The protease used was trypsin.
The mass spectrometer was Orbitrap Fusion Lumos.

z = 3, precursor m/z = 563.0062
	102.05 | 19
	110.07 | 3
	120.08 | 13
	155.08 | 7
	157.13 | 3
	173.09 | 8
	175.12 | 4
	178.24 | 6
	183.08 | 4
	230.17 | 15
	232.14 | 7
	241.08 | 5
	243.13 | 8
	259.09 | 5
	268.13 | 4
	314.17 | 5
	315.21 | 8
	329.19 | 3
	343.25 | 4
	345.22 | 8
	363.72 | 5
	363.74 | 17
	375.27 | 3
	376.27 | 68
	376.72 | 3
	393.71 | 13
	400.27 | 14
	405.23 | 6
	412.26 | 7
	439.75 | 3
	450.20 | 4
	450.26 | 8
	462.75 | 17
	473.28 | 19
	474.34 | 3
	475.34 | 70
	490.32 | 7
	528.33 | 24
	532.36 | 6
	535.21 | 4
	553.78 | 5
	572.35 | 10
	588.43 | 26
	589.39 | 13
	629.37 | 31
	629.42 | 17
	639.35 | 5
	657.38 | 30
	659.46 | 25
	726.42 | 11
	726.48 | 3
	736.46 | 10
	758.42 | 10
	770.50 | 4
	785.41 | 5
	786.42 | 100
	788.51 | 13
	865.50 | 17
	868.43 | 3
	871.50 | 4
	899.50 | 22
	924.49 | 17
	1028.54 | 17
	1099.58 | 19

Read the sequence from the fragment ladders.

In neutral form, the 3+ precursor at m/z 563.0062 has a mass of 1685.997 Da.

Stepping through the y ions from the C-terminus, beginning from water plus a proton (19.018):
y1 376.27: +357.25 = K(+229.16)
y2 475.34: +99.07 = V
y3 588.43: +113.09 = L/I
y4 659.46: +71.03 = A
y5 788.51: +129.05 = E
Spacing between the final y ion and MH+: 898.49 = a gap (residues unknown)

In the b series, reading runs from the N-terminus and begins at a proton (1.007):
b2 400.27: +399.26 = a gap consistent with A + V, or G + L/I, after taking off the terminal +229.16
b3 528.33: +128.06 = Q
b4 657.38: +129.05 = E
b5 786.42: +129.04 = E
b6 899.50: +113.08 = L/I
b7 1028.54: +129.04 = E
b8 1099.58: +71.04 = A
The last b ion falls 569.41 short of MH+ minus water, which corresponds to a gap (residues unknown)

What the steps support is {399.26}QEELEALVK(+229.16); they leave the rest open. L is written for L/I.

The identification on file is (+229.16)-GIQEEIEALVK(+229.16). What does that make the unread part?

(+229.16)-GI accounts for the 399.26 gap (calc. 399.268).
Total: 1685.997 Da calculated, 1685.997 Da from the precursor.

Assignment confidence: very strong
Assignments: 102.05 immonium E | 230.17 cleaved tag | 241.08 int EE-H2O | 243.13 int EI | 259.09 int EE | 314.17 int IEA | 376.27 y1 | 400.27 b2 | 475.34 y2 | 528.33 b3 | 588.43 y3 | 657.38 b4 | 659.46 y4 | 758.42 a5 | 770.50 y5-H2O | 786.42 b5 | 788.51 y5 | 871.50 a6 | 899.50 b6 | 1028.54 b7 | 1099.58 b8
Another precursor seems to contribute: (+229.16)-IFVFEPPPGVK(+229.16) [z=3] - 490.32 b2 | 532.36 y3 | 589.39 b3 | 629.42 y4 | 736.46 b4 | 865.50 b5